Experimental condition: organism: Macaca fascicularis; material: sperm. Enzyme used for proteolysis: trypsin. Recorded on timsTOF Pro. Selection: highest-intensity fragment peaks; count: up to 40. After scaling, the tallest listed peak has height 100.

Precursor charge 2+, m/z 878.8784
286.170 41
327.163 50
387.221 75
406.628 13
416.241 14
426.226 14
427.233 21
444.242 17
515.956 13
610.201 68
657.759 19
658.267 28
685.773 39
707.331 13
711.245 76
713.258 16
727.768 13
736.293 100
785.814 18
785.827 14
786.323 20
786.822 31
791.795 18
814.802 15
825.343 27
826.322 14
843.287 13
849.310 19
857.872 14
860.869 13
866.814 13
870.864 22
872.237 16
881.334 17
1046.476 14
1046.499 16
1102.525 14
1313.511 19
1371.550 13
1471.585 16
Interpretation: SVVTGPDNYITC(+57.02)C(+57.02)DR
Reliability: fairly confident
PTMs: carbamidomethylation on C12 and carbamidomethylation on C13; Elemental formula: C71H113N21O27S2; Theoretical neutral mass: 1755.7556 Da; Mass error: -7.6 ppm; Bonds covered: 6 of 14; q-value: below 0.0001; Residues the ladder does not order: S1-V2, P6-I10, C12-R15
Interpreted peaks: 610.201: y4 | 711.245: y5 | 1313.511: y10 | 685.773: y11 2+ | 1471.585: y12 | 736.293: y12 2+ | 785.827: y13 2+ | 286.170: b3 | 387.221: b4 | 444.242: b5 | 1046.499: b10 | 727.768: y12-NH3 2+ | 426.226: b5-H2O | 786.323: y13 2+ iso1 | 786.822: y13 2+ iso2